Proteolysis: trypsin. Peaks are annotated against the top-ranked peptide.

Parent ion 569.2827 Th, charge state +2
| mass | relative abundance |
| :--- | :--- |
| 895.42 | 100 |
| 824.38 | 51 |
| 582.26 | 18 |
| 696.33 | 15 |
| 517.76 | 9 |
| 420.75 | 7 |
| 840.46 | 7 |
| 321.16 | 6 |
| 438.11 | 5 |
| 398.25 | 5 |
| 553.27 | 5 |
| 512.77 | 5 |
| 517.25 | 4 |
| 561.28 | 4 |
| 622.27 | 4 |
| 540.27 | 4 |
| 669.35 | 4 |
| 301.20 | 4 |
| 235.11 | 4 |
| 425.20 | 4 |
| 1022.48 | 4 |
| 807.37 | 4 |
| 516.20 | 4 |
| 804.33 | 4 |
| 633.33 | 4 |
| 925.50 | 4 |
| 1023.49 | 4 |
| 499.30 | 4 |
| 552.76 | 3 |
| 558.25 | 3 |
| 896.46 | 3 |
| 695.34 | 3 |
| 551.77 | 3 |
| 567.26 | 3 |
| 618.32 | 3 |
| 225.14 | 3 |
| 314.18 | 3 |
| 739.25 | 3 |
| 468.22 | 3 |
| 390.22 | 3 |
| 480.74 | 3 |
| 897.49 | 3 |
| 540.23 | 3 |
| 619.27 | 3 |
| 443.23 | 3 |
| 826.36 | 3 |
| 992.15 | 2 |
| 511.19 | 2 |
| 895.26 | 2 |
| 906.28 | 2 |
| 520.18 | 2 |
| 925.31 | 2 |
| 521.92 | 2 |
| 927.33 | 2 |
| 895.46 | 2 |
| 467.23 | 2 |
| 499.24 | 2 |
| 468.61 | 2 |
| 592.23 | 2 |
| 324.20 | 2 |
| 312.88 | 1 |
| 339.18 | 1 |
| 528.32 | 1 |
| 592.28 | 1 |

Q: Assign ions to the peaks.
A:
y3 +EYR: 467.23
y4 +D: 582.26
y5 +L: 695.34
y6 +E: 824.38
y7 +A: 895.42
b3 +NKA: 314.18
b4 +E: 443.23

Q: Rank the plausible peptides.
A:
1. NKAELDEYR (confidence 0.99)

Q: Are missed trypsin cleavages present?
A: The enzyme failed to cut after K2, giving a count of 1.